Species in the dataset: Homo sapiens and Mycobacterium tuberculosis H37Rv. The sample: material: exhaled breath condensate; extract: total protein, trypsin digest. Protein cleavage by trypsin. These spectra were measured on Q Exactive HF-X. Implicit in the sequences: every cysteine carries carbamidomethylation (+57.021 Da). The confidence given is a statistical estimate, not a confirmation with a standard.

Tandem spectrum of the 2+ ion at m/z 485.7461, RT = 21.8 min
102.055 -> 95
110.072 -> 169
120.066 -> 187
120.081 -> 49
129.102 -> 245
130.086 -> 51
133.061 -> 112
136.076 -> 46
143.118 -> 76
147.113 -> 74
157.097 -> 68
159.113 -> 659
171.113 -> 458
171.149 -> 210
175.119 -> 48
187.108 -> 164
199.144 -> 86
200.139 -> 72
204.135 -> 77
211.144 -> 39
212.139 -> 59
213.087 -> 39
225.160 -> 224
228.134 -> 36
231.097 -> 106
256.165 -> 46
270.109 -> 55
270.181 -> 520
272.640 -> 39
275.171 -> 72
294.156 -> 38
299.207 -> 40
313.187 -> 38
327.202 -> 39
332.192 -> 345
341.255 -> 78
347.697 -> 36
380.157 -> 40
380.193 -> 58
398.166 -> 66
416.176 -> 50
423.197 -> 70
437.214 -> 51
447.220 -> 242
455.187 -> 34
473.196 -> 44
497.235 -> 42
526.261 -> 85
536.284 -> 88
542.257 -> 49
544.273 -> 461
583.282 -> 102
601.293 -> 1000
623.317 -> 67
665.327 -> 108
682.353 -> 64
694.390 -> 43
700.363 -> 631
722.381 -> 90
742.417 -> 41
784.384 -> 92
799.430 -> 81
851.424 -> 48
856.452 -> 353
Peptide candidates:
- SVLEHGVET (55%)
Neutral mass: 969.478 Da
Identified fragments: 120.066: y1; 542.257: y5; 784.384: y7; 187.108: b2; 623.317: b6; 722.381: b7; 851.424: b8; 102.055: y1-H2O; 231.097: y2-H2O; 159.113: a2; 694.390: a7; 110.072: Imm-H